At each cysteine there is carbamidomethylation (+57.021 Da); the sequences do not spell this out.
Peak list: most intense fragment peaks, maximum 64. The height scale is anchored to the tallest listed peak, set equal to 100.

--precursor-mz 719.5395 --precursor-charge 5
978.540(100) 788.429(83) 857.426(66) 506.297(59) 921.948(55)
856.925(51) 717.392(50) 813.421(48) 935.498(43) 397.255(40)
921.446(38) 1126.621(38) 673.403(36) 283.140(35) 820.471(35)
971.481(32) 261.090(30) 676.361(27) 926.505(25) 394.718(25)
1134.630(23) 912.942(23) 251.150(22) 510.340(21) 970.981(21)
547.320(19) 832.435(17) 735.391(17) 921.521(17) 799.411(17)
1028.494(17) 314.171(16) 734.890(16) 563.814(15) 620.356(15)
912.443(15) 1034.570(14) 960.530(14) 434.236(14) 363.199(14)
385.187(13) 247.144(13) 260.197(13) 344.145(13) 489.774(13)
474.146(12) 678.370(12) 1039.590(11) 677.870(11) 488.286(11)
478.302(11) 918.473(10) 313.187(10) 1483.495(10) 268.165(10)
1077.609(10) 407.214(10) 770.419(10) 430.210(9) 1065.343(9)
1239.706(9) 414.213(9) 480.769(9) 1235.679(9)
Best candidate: KYTIPNAFVM[+15.9949]EYEEHMDDETGVGTFYLHIK (55%); else KYTIPNAFVMEYEEHM[+15.9949]DDETGVGTFYLHIK (45%)
Positional isomers that this scan does not fully resolve.
Protein match: Membrane-associated protease 1 (RIL182_02786, C7GEF0)
Species: Roseburia intestinalis
Measured neutral mass: 3592.661 Da
Ions assigned, taking the likeliest candidate: y2 at 260.197, y3 at 397.255, y4 at 510.340, y5 at 673.403, y6 at 820.471, y7 at 921.521, y8 at 978.540, y8 2+ at 489.774, y9 at 1077.609, y10 at 1134.630, y11 at 1235.679, b4 at 506.297, b6 at 717.392, b7 at 788.429, b7 2+ at 394.718, b8 at 935.498, b9 at 1034.570, y8-H2O at 960.530, y8-H2O 2+ at 480.769, b4-H2O at 488.286, b7-H2O at 770.419, b8-NH3 at 918.473, a4 at 478.302, int. FV at 247.144, int. LH at 251.150, int. PNA at 283.140, int. YLH at 414.213, int. PNAF at 430.210

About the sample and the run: The sample was prepared from Roseburia intestinalis L1-82. Experimental condition: strain: L1-82; genome: PRJNA30005; medium: YCFA with 0.5% glucose; time: mid-exponential phase. The proteins had been digested by trypsin. MS/MS on Q Exactive, fragmentation by HCD.